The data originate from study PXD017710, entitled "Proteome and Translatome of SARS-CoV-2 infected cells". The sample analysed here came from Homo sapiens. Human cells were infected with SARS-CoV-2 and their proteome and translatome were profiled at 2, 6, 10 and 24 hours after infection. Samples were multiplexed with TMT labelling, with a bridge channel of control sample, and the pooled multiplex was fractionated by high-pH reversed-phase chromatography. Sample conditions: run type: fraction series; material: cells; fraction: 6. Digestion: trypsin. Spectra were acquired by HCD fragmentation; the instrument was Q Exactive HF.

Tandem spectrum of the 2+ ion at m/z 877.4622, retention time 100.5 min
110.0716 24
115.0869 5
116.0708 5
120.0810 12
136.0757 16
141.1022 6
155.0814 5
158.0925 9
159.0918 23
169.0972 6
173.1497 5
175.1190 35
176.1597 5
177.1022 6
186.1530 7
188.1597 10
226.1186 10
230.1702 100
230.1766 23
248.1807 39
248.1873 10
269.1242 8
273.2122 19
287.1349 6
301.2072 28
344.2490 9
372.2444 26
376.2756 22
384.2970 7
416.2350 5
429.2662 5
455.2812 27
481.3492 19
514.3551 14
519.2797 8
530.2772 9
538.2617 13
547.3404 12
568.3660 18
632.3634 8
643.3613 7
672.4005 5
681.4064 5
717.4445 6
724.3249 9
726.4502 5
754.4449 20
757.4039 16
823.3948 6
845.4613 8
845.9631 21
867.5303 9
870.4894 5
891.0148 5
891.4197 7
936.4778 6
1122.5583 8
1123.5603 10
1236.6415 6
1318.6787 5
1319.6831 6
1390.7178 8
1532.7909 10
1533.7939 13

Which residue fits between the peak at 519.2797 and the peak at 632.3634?
Peak-to-peak difference 113.0837; matches leucine or isoleucine (L/I), residue mass 113.0841.

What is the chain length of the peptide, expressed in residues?
13 residues in total.

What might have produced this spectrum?
[TMT6plex]-AAM[Oxidation]IWIVGEYAER
How sure: confident, 99%

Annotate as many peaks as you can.
Imm-Y at 136.08 | y1-NH3 at 158.09 | Imm-W at 159.09 | y1 at 175.12 | whole tag at 230.17 | a1 at 273.21 | y2-NH3 at 287.13 | b1 at 301.21 | a2 at 344.25 | b2 at 372.24 | b3-CH4SO at 455.28 | b3 at 519.28 | y4 at 538.26 | b4-CH4SO at 568.37 | b4 at 632.36 | y6 at 724.32 | b5-CH4SO at 754.44 | y7 at 823.39 | precursor-CH4SO²⁺ at 845.46 | b6-CH4SO at 867.53 | y8 at 936.48 | y9 at 1122.56 | y9 isotope at 1123.56 | y11-CH4SO at 1318.68 | y11-CH4SO isotope at 1319.68

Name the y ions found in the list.
y1, y4, y6, y7, y8 and y9.